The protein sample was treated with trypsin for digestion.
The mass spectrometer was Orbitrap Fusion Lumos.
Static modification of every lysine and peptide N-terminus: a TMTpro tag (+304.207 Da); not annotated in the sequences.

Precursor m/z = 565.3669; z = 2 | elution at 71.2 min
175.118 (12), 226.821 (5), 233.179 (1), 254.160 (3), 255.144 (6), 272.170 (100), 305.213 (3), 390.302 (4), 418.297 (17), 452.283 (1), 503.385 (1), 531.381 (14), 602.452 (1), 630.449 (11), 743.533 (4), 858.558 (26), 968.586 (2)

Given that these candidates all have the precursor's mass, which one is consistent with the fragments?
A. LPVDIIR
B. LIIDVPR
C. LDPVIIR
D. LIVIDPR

The answer is D.

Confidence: 99%
Peak labels:
y1	175.118
y2-H2O	254.160
y2-NH3	255.144
y2	272.170
tag ion	305.213
a1	390.302
b1	418.297
a2	503.385
b2	531.381
a3	602.452
b3	630.449
b4	743.533
b5	858.558